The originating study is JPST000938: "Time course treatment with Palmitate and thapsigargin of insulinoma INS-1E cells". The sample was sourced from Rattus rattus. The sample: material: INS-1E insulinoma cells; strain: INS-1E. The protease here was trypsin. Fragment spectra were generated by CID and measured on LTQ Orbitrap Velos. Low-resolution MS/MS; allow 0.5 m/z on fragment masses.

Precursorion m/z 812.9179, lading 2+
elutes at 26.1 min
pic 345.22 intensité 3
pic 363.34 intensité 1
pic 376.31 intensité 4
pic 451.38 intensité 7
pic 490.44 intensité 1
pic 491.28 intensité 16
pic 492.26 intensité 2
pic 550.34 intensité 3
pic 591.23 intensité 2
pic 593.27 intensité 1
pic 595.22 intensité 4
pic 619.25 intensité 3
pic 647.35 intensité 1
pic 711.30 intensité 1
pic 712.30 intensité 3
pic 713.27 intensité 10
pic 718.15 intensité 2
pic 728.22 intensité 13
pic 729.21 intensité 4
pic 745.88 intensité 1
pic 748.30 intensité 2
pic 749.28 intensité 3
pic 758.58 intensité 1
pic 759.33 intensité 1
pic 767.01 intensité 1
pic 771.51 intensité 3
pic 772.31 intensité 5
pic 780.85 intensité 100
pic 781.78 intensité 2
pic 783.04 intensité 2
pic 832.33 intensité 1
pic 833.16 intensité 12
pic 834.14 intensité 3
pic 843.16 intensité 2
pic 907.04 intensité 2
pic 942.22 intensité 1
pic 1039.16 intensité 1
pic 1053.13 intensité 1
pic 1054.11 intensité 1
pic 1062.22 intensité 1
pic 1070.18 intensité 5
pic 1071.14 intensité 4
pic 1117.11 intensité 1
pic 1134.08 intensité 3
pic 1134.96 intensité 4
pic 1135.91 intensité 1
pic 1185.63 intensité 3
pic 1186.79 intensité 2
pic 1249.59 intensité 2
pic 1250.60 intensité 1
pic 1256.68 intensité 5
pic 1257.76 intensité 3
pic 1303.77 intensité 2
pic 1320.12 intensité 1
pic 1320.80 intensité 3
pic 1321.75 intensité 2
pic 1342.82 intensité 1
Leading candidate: [iTRAQ8plex]-ADQVDTQQLM[Oxidation]R
Probability correct: 90%
Error: +1.2 ppm | Protein: EH-domain containing 4 (Ehd4, Q8R3Z7) | Neutral mass: 1623.821 Da | Residues whose order the peaks leave open: V4-D5, T6-R11
Fragment annotation:
| m/z | ion |
|---|---|
| 376.31 | b1 |
| 491.28 | b2 |
| 492.26 | b2 M+1 |
| 591.23 | a3 |
| 619.25 | b3 |
| 833.16 | b5 |
| 834.14 | b5 M+1 |
| 1249.59 | y10 |
| 1250.60 | y10 M+1 |